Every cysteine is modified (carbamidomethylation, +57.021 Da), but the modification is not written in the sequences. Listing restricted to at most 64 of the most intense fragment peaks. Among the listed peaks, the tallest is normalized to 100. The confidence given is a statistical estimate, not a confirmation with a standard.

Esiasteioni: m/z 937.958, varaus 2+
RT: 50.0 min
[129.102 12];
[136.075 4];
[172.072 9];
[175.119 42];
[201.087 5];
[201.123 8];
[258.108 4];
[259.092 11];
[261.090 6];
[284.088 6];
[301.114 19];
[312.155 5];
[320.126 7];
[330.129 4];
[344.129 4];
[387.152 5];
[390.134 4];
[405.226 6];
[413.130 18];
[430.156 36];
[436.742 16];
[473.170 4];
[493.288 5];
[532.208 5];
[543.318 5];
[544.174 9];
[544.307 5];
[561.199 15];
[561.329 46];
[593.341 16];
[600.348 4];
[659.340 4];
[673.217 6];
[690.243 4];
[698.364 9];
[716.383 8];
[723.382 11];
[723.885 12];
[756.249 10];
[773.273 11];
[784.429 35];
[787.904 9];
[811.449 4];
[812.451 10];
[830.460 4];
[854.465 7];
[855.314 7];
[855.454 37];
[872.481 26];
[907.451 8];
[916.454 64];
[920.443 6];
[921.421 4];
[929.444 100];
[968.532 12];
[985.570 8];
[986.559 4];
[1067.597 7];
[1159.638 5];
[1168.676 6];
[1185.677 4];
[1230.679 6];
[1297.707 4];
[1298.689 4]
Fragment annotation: 175.119 y1 +R | 561.329 y4 +VMR | 872.481 y7 +PVD | 985.570 y8 +I | 493.288 y8^2+ | 1185.677 y10 +TV | 593.341 y10^2+ | 723.382 y12^2+ +ME | 787.904 y13^2+ +E | 172.072 b2 +(+43.01)-GA | 301.114 b3 +E | 430.156 b4 +E | 561.199 b5 +M | 690.243 b6 +E | 543.318 y4-18 | 544.307 y4-17 | 854.465 y7-18 | 855.454 y7-17 | 968.532 y8-17 | 1067.597 y9-17 | 773.273 b7-18 | 929.444 parent-17^2+ | 201.087 internal-AE | 201.123 internal-TV | 259.092 internal-EE | 261.090 internal-EM | 312.155 internal-PVD | 330.129 internal-AEE | 390.134 internal-EEM | 698.364 internal-PVDVMR | 723.885 y12^2+ isotope
Rank 1: (+43.01)-GAEEMETVIPVDVMRR
Estimated confidence: 99%
Taxon: Homo sapiens
Observed mass: 1873.901 Da

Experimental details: Species: Homo sapiens. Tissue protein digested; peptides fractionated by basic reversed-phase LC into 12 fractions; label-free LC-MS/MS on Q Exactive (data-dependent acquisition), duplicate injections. Sample details: material: lung tissue; clinical group: lung squamous cell carcinoma tumor; method: label-free LC-MS/MS, Q Exactive, basic reversed-phase fractionation; fraction: bRPLC fraction 03. enzyme=trypsin. The method of fragmentation was HCD.